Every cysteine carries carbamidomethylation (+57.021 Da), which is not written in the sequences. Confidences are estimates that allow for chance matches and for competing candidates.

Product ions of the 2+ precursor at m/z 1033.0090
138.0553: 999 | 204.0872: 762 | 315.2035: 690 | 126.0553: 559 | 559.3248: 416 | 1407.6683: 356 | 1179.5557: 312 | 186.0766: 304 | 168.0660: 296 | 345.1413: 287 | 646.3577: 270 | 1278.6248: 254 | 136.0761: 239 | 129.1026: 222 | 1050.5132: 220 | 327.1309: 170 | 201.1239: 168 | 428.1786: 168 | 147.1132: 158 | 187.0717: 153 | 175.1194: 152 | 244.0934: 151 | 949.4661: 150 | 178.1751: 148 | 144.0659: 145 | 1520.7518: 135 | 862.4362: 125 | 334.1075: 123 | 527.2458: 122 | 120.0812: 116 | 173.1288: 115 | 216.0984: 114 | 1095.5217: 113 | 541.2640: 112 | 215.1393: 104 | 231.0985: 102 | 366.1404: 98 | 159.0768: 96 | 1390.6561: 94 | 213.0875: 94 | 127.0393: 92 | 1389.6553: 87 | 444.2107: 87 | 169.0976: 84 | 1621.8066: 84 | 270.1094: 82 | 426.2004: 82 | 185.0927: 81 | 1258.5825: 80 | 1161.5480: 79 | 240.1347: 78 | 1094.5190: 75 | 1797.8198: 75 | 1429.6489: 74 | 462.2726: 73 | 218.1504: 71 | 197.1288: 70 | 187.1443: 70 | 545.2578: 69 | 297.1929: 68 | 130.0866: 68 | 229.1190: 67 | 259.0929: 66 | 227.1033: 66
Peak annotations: 147.11 y1 +K, 218.15 y2 +A, 315.20 y3 +P, 462.27 y4 +F, 559.32 y5 +P, 646.36 y6 +S, 862.44 y8 +SE, 949.47 y9 +S, 1050.51 y10 +T, 1179.56 y11 +E, 1278.62 y12 +V, 1407.67 y13 +Q(+0.98), 1520.75 y14 +I, 1621.81 y15 +T, 201.12 b2 +VT, 444.21 b5 +GGQ(+0.98), 545.26 b6 +T, 129.10 y1-H2O, 130.09 y1-NH3, 297.19 y3-H2O, 1161.55 y11-H2O, 1389.66 y13-H2O, 240.13 b3-H2O, 426.20 b5-H2O, 527.25 b6-H2O, 173.13 a2, 216.10 internal TGG, 244.09 internal GGQ(+0.98), 345.14 internal TGGQ(+0.98), 120.08 Imm-F, 1390.66 y13-H2O 13C
Possible peptides:
1) VTGGQ(+0.98)TIQ(+0.98)VETSSESPFPAK [confident]
Mods: deamidation on Q5 and deamidation on Q8
Formula: C89H141N21O35
Calculated monoisotopic mass: 2063.9899 Da
Error: +6.6 ppm
Matched intensity: 47%
Taxon: Mus musculus
Observed mass: 2064.003 Da

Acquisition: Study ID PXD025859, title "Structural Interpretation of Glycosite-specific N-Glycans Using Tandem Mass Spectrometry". Recorded for this sample: organism: Mus musculus; material: brain; treatment: sialidase. Protein cleavage by trypsin. Fragmentation by HCD; spectra measured on Orbitrap Fusion Lumos.